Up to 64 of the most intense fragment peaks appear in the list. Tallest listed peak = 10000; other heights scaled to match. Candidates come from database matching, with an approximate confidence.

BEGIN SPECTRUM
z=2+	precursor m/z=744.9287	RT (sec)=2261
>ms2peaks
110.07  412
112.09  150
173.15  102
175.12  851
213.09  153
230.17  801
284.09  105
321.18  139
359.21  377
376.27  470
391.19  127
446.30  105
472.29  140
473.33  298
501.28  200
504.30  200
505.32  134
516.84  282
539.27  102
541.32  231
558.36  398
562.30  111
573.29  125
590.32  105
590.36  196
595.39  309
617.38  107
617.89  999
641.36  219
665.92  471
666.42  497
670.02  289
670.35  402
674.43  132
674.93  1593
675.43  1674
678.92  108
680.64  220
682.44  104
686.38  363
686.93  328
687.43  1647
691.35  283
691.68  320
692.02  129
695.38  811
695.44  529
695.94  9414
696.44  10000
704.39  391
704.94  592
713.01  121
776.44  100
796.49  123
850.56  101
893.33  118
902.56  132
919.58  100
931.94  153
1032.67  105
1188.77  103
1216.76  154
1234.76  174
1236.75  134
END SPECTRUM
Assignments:
112.09 immonium R-NH3
175.12 y(1)
230.17 tag ion
359.21 b(1)
472.29 b(2)
516.84 y(9)-H3PO4^2+
541.32 b(3)-H3PO4
595.39 y(5)
695.94 precursor-H3PO4^2+
696.44 precursor-H3PO4^2+ iso1
796.49 b(5)-H3PO4
850.56 y(7)
919.58 y(8)-H3PO4
1032.67 y(9)-H3PO4
1216.76 b(9)-H3PO4
Top candidate: (+229.16)-ELS(+79.97)VRPLPLR
Confidence: 0.99
Other candidates: none
Modifications: a TMT 6/10/11-plex tag on the N-terminus and phosphorylation on S3
Molecular formula: C61[13C]4H115N17[15N]O19P
Precursor error: +0.0 ppm
Share of listed intensity explained: 58%
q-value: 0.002
Protein match: Hi37 (si:ch211-114c12.2, Q6DRQ1)
Order not fixed by the main ion series: V4-R5, P6-L9

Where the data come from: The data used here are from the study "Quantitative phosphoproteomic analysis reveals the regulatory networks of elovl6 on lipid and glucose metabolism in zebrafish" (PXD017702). The origin of the sample is Danio rerio. The sample: material: liver; extract: IMAC phosphopeptide enrichment; tmt mix: wild type and elovl6 knockout livers. The peptides result from digestion with trypsin. The spectra come from Q Exactive Plus, and fragmentation was by HCD.